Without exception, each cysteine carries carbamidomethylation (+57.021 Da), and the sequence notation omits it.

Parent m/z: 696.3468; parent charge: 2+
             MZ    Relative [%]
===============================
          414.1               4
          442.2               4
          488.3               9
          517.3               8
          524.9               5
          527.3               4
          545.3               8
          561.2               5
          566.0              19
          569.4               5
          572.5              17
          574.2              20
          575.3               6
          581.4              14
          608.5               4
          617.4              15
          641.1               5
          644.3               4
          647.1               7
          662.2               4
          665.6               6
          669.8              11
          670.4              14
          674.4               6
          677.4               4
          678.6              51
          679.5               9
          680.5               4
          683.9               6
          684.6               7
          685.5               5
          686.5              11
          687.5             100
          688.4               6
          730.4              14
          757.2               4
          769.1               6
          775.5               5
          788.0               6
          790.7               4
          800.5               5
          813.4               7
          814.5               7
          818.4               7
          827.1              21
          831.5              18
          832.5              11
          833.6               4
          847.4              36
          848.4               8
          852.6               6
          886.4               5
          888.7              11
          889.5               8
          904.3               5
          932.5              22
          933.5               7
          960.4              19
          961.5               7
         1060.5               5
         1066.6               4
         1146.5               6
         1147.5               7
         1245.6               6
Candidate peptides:
1) DDTQTTLEEIVK 0.99
Formula: C58H98N14O25
Mass error: -2.7 ppm
Bonds covered: 9 of 11
Observed mass: 1390.679 Da
Fragment matches: b4-H2O (442.2) | y4 (488.3) | b5 (561.2) | y10-H2O 2+ (572.5) | y10 2+ (581.4) | y5 (617.4) | b6-H2O (644.3) | b6 (662.2) | p-H2O 2+ (687.5) | y6 (730.4) | b7 (775.5) | y7-H2O (813.4) | y7 (831.5) | y7 isotope (832.5) | b8-H2O (886.4) | b8 (904.3) | y8 (932.5) | y8 isotope (933.5) | y9 (1060.5) | b10 (1146.5) | b11 (1245.6)

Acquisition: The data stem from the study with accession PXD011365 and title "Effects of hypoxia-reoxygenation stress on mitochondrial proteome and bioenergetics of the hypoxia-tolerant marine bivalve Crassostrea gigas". The biological material was derived from Magallana gigas. The sample: material: gill mitochondria; extract: phosphoprotein-enriched mitochondrial proteins. Enzyme: trypsin. Fragment masses are of low resolution, good to about 0.5 m/z.